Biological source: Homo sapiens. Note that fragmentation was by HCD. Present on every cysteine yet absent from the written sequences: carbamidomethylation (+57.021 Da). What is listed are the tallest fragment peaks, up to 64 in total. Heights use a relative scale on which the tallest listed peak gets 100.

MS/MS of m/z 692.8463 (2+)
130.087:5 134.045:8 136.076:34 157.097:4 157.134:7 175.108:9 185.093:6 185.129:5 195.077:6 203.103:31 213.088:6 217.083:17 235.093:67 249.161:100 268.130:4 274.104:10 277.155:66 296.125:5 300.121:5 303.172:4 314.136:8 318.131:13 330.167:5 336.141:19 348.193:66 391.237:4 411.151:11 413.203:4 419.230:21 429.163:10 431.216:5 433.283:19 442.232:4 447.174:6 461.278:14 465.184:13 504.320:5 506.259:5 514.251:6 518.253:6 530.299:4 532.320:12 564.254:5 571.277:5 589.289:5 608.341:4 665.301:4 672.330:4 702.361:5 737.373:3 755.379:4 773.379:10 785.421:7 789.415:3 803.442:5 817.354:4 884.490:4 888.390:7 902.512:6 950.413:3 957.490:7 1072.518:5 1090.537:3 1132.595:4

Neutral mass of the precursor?
Taking the proton mass 1.00728 off the m/z and then multiplying by 2 gives 1383.678 Da.

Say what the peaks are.
249.161 a2; 235.093 y2; 348.193 b3; 277.155 b2; 136.076 Imm-Y; 203.103 internal TT; 336.141 y3; 433.283 a4; 217.083 y2-H2O; 461.278 b4; 318.131 y3-H2O; 465.184 y4; 532.320 b5; 175.108 internal TT-CO; 134.045 y1; 157.134 internal IA-CO; 185.093 internal TT-H2O; 447.174 y4-H2O; 185.129 internal IA; 431.216 internal TTVE; 330.167 internal TVE; 504.320 a5; 564.254 y5; 1132.595 b11-H2O; 665.301 y6; 1090.537 y11-H2O

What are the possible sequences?
YIAIASTTVETTD
Match confidence: 0.99
Other possibilities: none in contention

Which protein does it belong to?
Rab GDP dissociation inhibitor alpha (GDI1, P31150), residues 349 to 361.